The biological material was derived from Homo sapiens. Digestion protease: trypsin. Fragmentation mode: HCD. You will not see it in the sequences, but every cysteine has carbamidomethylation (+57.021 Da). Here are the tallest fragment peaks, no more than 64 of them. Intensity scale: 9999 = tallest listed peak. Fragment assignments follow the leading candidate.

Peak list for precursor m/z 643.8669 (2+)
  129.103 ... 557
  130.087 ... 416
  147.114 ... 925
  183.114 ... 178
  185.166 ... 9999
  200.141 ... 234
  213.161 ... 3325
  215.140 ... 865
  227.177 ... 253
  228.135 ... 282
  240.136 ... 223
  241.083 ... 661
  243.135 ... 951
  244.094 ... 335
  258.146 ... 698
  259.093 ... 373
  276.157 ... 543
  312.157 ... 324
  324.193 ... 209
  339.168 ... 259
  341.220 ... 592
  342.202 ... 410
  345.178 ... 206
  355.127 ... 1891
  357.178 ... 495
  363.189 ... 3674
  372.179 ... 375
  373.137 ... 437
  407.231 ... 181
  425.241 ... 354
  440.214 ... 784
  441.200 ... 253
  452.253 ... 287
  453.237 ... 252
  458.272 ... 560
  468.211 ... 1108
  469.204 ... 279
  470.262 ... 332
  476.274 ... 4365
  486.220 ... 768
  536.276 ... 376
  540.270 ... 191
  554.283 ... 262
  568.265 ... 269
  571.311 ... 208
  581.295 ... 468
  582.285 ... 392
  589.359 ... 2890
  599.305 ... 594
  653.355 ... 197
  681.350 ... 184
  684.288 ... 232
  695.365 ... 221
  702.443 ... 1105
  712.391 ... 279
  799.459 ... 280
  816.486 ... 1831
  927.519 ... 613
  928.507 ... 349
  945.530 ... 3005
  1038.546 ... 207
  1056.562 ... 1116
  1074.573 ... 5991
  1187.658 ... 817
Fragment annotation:
ion	m/z
y1	147.114
y2	276.157
y3	363.189
y4	476.274
y5	589.359
y6	702.443
y7	816.486
y8	945.530
y9	1074.573
y10	1187.658
b2	213.161
b3	342.202
y1-18	129.103
y1-17	130.087
y2-18	258.146
y3-18	345.178
y7-17	799.459
y8-18	927.519
y8-17	928.507
y9-18	1056.562
b3-18	324.193
b4-18	453.237
b5-17	568.265
b6-17	681.350
a2	185.166
int NL-28	200.141
int LE-28	215.140
int LI	227.177
int NL	228.135
int EE-18	241.083
int LE	243.135
int EN	244.094
int EE	259.093
int ENL-18	339.168
int NLI	341.220
int EEN-18	355.127
int ENL	357.178
int LEE	372.179
int EEN	373.137
int ENLI	470.262
int LEEN	486.220
Peptide: VLEENLILSEK (0.99)
PTMs: none
Formula: C57H99N13O20
Error: +4.9 ppm
Share of listed intensity explained: 87%
Cleavages seen: 10 of 10
Protein match: Leucine-rich repeat-containing protein 36 (LRRC36, Q1X8D7)
Organism: Homo sapiens
Precursor neutral mass: 1285.719 Da
Residues the ladder does not order: none